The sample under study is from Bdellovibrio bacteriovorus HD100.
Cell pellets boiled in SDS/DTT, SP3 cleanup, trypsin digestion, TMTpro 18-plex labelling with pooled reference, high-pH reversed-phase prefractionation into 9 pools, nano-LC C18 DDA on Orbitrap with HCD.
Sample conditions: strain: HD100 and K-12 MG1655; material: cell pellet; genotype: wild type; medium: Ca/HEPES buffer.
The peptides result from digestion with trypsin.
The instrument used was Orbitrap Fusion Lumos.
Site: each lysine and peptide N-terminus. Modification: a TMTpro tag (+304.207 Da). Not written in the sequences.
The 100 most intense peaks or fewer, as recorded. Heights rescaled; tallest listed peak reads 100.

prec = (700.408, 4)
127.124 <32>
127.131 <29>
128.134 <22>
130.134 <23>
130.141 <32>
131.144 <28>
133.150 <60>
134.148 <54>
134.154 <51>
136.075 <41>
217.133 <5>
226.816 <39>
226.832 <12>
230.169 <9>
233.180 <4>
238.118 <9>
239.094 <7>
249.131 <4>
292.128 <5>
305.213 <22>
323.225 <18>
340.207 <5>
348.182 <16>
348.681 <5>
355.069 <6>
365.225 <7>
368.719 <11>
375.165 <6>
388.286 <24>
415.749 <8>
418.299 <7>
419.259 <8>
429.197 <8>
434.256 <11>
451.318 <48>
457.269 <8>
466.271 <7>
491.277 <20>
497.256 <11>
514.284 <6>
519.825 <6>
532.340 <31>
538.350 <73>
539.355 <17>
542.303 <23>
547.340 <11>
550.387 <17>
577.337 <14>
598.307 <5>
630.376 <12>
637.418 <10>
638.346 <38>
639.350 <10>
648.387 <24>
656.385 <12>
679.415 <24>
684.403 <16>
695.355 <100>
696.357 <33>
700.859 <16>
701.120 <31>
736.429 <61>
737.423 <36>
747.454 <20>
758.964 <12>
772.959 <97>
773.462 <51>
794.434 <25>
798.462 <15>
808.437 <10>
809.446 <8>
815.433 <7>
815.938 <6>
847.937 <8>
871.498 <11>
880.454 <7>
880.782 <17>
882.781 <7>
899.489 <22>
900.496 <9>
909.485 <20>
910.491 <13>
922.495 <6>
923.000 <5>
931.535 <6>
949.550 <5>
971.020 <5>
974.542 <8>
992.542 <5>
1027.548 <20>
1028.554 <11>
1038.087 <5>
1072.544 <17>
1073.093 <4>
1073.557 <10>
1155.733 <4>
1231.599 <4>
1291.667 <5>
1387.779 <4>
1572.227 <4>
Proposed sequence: EITVTTYKPFTGAGSVSK
ID confidence: very high
Alternative assignments: nothing close
Modifications: only the fixed ones | Chemical formula: C109[13C]21H211N23[15N]6O37 | Matched intensity: 44% | Bond coverage: 10 of 17 | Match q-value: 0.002 | Taxon: Bdellovibrio bacteriovorus
What each peak is: y1 at 451.32; y2 at 538.35; y3 at 637.42; b1 at 434.26; b2 at 547.34; b3 at 648.39; b4 at 747.45; b6 at 949.55; b8++ at 772.96; b14++ at 1038.09; b3-H2O at 630.38; b6-H2O at 931.54; b15-NH3++ at 1073.09; internal-TTYK at 798.46; imm. Y at 136.08; cleaved tag at 305.21; reporter ion at 127.12; reporter ion at 127.13; reporter ion at 128.13; reporter ion at 130.13; reporter ion at 130.14; reporter ion at 131.14; reporter ion at 133.15; reporter ion at 134.15; reporter ion at 134.15; y2 13C at 539.36; b8++ 13C at 773.46
Probably co-isolated: NIFGYQYTIPTHQGR (3+), giving y4 at 497.26; b2 at 532.34; y5 at 598.31; y6 at 695.36; b4 at 736.43; y7 at 808.44; b5 at 899.49; y8 at 909.49; b6 at 1027.55; y9 at 1072.54; b8 at 1291.67